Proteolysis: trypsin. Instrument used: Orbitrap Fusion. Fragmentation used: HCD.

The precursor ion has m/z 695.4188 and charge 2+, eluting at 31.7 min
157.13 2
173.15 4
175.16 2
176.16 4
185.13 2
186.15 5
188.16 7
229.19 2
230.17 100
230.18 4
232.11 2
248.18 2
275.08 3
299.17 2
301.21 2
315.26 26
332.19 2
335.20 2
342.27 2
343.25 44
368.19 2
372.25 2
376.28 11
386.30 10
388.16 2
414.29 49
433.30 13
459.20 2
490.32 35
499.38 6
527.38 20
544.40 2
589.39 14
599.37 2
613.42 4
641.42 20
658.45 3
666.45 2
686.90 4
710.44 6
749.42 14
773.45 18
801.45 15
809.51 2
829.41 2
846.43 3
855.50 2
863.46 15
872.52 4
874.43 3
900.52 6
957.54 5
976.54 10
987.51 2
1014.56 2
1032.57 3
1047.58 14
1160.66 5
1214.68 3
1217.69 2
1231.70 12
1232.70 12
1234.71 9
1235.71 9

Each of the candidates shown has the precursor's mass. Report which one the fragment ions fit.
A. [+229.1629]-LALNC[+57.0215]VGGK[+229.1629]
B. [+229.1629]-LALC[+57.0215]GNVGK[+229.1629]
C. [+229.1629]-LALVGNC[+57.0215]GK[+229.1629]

Option: A; peptide: [+229.1629]-LALNC[+57.0215]VGGK[+229.1629]. Matched b and y ions per candidate: 16 for A, 10 for B and 10 for C.

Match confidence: 99%
Labelled peaks: int AL-28 = 157.13 | int AL = 185.13 | intact tag = 230.17 | int NC[+57.0215] = 275.08 | int ALN = 299.17 | a_1 = 315.26 | b_1 = 343.25 | y_1 = 376.28 | a_2 = 386.30 | int LNC[+57.0215] = 388.16 | b_2 = 414.29 | y_2 = 433.30 | int ALNC[+57.0215] = 459.20 | y_3 = 490.32 | a_3 = 499.38 | b_3 = 527.38 | y_4 = 589.39 | a_4 = 613.42 | b_4 = 641.42 | parent-17(2+) = 686.90 | y_5 = 749.42 | a_5 = 773.45 | b_5 = 801.45 | y_6-17 = 846.43 | y_6 = 863.46 | a_6 = 872.52 | b_6 = 900.52 | b_7 = 957.54 | y_7 = 976.54 | b_8 = 1014.56 | y_8 = 1047.58